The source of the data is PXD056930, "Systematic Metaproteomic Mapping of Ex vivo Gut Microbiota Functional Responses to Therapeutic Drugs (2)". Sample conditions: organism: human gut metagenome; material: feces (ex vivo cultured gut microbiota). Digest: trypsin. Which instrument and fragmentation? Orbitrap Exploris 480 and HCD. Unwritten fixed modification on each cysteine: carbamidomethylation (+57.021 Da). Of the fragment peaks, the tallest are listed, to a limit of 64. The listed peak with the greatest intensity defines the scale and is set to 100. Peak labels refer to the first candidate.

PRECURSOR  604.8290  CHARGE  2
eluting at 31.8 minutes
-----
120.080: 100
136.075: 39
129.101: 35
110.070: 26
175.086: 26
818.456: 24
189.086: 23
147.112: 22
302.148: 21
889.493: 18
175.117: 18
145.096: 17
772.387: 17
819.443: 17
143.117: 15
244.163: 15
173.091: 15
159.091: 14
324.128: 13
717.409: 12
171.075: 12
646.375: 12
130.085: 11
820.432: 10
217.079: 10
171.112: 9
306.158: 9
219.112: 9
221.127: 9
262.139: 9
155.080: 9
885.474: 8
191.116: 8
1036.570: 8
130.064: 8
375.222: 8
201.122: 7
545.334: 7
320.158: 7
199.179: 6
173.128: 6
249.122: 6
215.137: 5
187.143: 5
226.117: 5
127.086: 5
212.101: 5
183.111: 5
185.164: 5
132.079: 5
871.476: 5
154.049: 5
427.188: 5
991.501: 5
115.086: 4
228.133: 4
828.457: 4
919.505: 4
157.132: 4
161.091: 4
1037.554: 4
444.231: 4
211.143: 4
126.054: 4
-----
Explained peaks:
mz,ion
147.112,y1+ +K
262.139,y2+ +D
375.222,y3+ +I
646.375,y6+ +TGL
717.409,y7+ +A
818.456,y8+ +T
889.493,y9+ +A
1036.570,y10+ +F
173.091,b2+ +AT
320.158,b3+ +F
129.101,y1-H2O+
130.085,y1-NH3+
871.476,y9-H2O+
155.080,b2-H2O+
302.148,b3-H2O+
145.096,a2+
120.080,imm(F)
Peptide candidates: {"ATFATATGLIDK": "99%"}
Molecular formula: C54H89N13O18
Calculated monoisotopic mass: 1207.6449 Da
Matched intensity: 43%
Bond coverage: 8 of 11
Neutral mass: 1207.643 Da
Order not shown by the fragments: A1-T2, T7-L9